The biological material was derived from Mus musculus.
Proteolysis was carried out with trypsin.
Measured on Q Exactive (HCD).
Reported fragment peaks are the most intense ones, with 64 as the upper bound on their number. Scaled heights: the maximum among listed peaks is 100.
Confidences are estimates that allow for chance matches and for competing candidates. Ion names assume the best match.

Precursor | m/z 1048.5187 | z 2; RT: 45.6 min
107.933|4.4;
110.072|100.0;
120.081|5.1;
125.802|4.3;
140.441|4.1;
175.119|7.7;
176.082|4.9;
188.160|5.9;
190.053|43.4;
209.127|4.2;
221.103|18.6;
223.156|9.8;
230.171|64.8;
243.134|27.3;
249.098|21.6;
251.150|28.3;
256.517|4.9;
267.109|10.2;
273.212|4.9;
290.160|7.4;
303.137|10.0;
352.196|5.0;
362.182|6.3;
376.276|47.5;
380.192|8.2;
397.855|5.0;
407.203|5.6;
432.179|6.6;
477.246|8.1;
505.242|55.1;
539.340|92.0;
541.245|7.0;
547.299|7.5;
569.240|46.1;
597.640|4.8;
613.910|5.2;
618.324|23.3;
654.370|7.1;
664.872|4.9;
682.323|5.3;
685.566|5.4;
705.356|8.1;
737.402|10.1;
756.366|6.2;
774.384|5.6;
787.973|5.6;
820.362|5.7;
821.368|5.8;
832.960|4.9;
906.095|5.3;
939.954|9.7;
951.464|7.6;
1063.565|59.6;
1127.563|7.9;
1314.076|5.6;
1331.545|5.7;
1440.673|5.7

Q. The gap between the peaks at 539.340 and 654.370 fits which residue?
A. It works out to 115.030, which fits aspartate (D) (residue mass 115.027).

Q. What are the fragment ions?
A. {"376.276": "y1+ +K[TMT6plex]", "539.340": "y2+ +Y", "654.370": "y3+ +D", "1127.563": "y7+", "190.053": "b1+ +[Acetyl]-M[Oxidation]", "303.137": "b2+ +L", "432.179": "b3+ +E", "569.240": "b4+ +H", "682.323": "b5+ +L", "737.402": "y4-CH4SO+", "1063.565": "y7-CH4SO+", "505.242": "b4-CH4SO+", "618.324": "b5-CH4SO+", "705.356": "b6-CH4SO+", "951.464": "b8-H2O+", "541.245": "a4+", "223.156": "internal HL-CO", "243.134": "internal LE", "249.098": "internal EH-H2O", "251.150": "internal HL", "267.109": "internal EH", "362.182": "internal LEH-H2O", "380.192": "internal LEH", "110.072": "imm H", "230.171": "whole tag"}

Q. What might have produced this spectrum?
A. [Acetyl]-M[Oxidation]LEHLSSLPTQM[Oxidation]DYK[TMT6plex]
Est. probability: 99%

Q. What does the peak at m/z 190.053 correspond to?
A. The annotation at m/z 190.053 is b1+, which stands for the first residue (M), charge 1+.

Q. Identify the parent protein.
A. Signal peptidase complex subunit 1 (Spcs1, Q9D958), residues 60 to 74.

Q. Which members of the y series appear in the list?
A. y1, y2, y3 and y7.

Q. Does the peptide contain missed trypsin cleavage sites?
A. No missed cleavages.